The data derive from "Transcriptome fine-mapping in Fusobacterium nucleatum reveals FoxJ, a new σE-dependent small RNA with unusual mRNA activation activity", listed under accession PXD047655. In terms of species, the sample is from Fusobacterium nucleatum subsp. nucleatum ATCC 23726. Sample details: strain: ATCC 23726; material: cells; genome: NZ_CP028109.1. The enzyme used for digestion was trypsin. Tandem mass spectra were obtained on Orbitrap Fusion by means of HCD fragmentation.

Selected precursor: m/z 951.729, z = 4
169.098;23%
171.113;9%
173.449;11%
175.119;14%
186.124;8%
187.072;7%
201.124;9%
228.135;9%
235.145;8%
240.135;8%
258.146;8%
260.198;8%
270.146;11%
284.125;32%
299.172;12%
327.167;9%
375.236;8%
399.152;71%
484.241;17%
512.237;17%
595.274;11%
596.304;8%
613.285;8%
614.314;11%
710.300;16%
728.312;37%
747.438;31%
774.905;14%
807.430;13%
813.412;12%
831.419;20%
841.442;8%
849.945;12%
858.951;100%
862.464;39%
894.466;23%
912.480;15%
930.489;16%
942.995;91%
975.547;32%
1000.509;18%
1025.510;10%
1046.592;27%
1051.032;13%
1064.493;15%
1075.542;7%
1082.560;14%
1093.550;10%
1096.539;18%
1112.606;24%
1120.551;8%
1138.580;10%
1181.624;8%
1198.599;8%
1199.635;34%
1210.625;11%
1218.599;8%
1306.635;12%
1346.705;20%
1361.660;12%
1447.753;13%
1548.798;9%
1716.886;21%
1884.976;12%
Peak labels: y1 +R at 175.119, y3 +LS at 375.236, y7 at 747.438, y8 +D at 862.464, y9 +L at 975.547, y10 +H at 1112.606, y11 +S at 1199.635, y12 +F at 1346.705, y13 +T at 1447.753, y14 +T at 1548.798, y14++ at 774.905, y16 +PA at 1716.886, y16++ at 858.951, y17++ +A at 894.466, y18 +P at 1884.976, y18++ at 942.995, y19++ +D at 1000.509, y20++ +T at 1051.032, y25++ at 1306.635, b9 at 831.419, b10 +V at 930.489, b11 +Y at 1093.550, y11-H2O at 1181.624, y16-H2O++ at 849.945, b4-H2O at 327.167, b7-H2O at 614.314, b9-H2O at 813.412, b10-H2O at 912.480, b11-H2O at 1075.542, int(PA) at 169.098, int(AV) at 171.113, int(AD) at 187.072, int(SI) at 201.124, int(VQ) at 228.135, int(APA) at 240.135, int(GSI) at 258.146, int(PAT) at 270.146, int(PAD) at 284.125, int(VQA) at 299.172, int(PADD) at 399.152, int(PADDL) at 512.237, int(PADDLT) at 613.285
Suggested sequence: SGSITSVQAVYVPADDLTDPAPATTFSHLDATTVLSR (confident, 98%)
Modifications: none; Elemental formula: C166H263N43O59; Theoretical neutral mass: 3802.8901 Da; Share of listed intensity explained: 75%; Bond coverage: 19 of 36; Protein: ATP synthase subunit beta (atpD, Q8RGE2); Order not fixed by the main ion series: S1-A9, P13-L17, P22-A23, A31-V34, L35-S36